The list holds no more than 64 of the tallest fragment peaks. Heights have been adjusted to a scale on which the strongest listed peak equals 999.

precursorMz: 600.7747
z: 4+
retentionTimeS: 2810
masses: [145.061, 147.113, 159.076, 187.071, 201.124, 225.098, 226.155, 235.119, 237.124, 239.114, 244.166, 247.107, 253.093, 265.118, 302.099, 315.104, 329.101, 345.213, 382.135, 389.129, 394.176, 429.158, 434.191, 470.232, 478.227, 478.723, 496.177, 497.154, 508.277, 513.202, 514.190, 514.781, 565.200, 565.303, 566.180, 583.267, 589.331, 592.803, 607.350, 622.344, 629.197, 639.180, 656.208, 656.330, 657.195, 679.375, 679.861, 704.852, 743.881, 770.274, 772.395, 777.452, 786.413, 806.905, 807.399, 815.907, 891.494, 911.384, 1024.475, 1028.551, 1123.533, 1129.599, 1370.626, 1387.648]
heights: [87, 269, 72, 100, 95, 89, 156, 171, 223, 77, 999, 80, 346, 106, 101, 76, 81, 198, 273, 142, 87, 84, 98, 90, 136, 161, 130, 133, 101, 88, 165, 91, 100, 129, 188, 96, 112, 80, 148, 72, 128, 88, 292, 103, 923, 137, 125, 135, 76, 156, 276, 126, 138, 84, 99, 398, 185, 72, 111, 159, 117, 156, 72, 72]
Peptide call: DHEN[Deamidated]C[Carbamidomethyl]ISGEDITHNGIVYTPK
Confidence: almost certain, 98%
Mods: deamidation on N4 and carbamidomethylation on C5 | Molecular formula: C101H154N28O38S | Calculated monoisotopic mass: 2399.0700 Da | Explained intensity: 68% | Protein: Pregnancy zone protein (Pzp, Q61838) | Precursor neutral mass: 2399.070 Da | Residues whose order the peaks leave open: D1-H2, N4-C5, E9-I11, G15-I16
Matched peaks:
| m/z | ion |
|---|---|
| 145.061 | internal SG |
| 147.113 | y1 |
| 159.076 | internal GE-CO |
| 187.071 | internal GE |
| 201.124 | internal IS |
| 225.098 | a2 |
| 226.155 | y2-H2O |
| 237.124 | internal YT-CO |
| 239.114 | internal TH |
| 244.166 | y2 |
| 247.107 | internal YT-H2O |
| 253.093 | b2 |
| 265.118 | internal YT |
| 302.099 | internal GED |
| 329.101 | b5++ |
| 345.213 | y3 |
| 382.135 | b3 |
| 389.129 | internal SGED |
| 429.158 | b7++ |
| 508.277 | y4 |
| 514.781 | y9++ |
| 565.303 | y10++ |
| 589.331 | y5-H2O |
| 607.350 | y5 |
| 629.197 | a5 |
| 639.180 | b5-H2O |
| 657.195 | b5 |
| 743.881 | y13++ |
| 770.274 | b6 |
| 772.395 | y14++ |
| 777.452 | y7 |
| 806.905 | y15-H2O++ |
| 807.399 | y15-NH3++ |
| 815.907 | y15++ |
| 891.494 | y8 |
| 1028.551 | y9 |
| 1129.599 | y10 |

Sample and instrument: Taxonomy: Mus musculus. Conditions of this sample: genotype: wild type; material: platelet releasate; treatment: thrombin 0.5 U/ml; time: 5 min; sex: male. Peptides were generated by digestion with trypsin. The mass spectrometer used was Q Exactive HF, with HCD as the fragmentation method.